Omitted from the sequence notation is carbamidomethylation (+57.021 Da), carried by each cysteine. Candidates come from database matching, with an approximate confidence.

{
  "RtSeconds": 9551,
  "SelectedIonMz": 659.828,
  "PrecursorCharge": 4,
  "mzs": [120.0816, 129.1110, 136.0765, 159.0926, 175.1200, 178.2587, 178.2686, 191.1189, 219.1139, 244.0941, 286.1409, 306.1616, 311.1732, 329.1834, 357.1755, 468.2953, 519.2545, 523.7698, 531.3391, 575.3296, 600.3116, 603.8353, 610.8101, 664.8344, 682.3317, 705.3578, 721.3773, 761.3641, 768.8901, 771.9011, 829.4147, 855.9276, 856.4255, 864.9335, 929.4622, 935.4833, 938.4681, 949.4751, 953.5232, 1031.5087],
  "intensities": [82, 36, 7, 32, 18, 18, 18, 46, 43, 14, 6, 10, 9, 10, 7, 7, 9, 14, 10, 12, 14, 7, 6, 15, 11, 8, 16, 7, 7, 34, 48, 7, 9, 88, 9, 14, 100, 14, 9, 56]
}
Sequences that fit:
* FAADGLWFADTLESHEISDSLRR (very strong, 99%)
Formula: C117H174N32O38 | Monoisotopic mass: 2635.2667 Da | Share of listed intensity explained: 74% | Bonds covered: 11 of 22 | Organism: Rhizobium etli | Precursor neutral mass: 2635.283 Da | Stretches of unproven order: F1-A2, A3-L6, S14-D19, S20-R22
Peak labels:
- 175.1200: y1
- 531.3391: y4
- 600.3116: y10++
- 664.8344: y11++
- 721.3773: y12++
- 771.9011: y13++
- 829.4147: y14++
- 864.9335: y15++
- 938.4681: y16++
- 1031.5087: y17++
- 219.1139: b2
- 761.3641: b7
- 855.9276: y15-H2O++
- 856.4255: y15-NH3++
- 929.4622: y16-H2O++
- 191.1189: a2
- 244.0941: int(ADG)
- 286.1409: int(DGL)
- 120.0816: Imm-F
- 159.0926: Imm-W

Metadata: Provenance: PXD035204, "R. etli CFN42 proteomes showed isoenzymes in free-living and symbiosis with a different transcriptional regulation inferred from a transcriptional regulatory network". In terms of species, the sample is from Rhizobium etli CFN 42. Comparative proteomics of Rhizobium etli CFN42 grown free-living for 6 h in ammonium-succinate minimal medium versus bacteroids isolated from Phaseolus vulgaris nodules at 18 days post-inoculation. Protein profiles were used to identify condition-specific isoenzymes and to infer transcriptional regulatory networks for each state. The protein sample was treated with trypsin for digestion. For these measurements the instrument was LTQ and fragmentation was done by HCD.